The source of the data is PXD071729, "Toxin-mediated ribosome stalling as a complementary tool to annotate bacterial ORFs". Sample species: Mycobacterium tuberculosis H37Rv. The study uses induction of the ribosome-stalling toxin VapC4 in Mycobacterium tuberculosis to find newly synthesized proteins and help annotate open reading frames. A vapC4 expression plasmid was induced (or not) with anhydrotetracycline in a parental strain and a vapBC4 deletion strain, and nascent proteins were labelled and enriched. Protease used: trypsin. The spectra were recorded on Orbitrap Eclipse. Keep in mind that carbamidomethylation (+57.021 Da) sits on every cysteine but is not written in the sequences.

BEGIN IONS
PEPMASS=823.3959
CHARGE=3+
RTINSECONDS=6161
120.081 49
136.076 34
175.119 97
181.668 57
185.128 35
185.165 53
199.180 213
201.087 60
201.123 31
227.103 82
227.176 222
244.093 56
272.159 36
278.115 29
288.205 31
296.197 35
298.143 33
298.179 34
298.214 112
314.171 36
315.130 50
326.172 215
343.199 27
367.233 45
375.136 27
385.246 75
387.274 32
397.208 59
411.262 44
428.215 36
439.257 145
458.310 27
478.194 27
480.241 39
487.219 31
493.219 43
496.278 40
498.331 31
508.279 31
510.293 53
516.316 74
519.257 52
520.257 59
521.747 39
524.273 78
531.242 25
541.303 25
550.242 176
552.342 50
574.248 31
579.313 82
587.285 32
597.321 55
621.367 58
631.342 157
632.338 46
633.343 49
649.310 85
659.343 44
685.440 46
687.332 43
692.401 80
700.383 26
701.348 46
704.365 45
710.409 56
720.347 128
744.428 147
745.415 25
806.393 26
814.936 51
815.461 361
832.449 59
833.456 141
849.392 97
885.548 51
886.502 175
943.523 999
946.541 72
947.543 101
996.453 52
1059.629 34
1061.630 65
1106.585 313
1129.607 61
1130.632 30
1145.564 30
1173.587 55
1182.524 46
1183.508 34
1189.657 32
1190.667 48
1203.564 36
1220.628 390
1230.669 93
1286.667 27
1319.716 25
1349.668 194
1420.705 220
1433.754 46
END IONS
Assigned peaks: 175.119 y1+ +R | 493.219 y4+ +ACS | 550.242 y5+ +G | 649.310 y6+ +V | 720.347 y7+ +A | 849.392 y8+ +E | 996.453 y9+ +F | 1182.524 y11+ +DA | 201.123 b2+ +LS | 1173.587 b11+ | 587.285 b11++ | 1286.667 b12+ +I | 701.348 b13++ +D | 298.143 b3-H2O+ | 521.747 b10-H2O++ | 120.081 F immonium
Top candidate: LSDGSERDVTIIDAFEAVGACSR (prob. 90%)
Modifications: only the fixed ones | Molecular formula: C102H166N30O39S | Theoretical neutral mass: 2467.1649 Da | Precursor error: +0.4 ppm | Share of listed intensity explained: 13% | Source protein: Dihydroxy-acid dehydratase (ilvD, P9WKJ5) | Protein positions: 170-192 | Measured neutral mass: 2467.166 Da | Order not shown by the fragments: L1-S2, D3-I11, A20-S22
Likely co-fragmented peptide: LLAENYGAAIDEVLR (2+, m/z 823.94): 227.176 b2+ | 288.205 y2+ | 298.214 b3+ | 387.274 y3+ | 516.316 y4+ | 541.303 b5+ | 631.342 y5+ | 704.365 b6+ | 744.428 y6+ | 815.461 y7+ | 886.502 y8+ | 943.523 y9+ | 1106.585 y10+ | 1220.628 y11+ | 1349.668 y12+ | 1420.705 y13+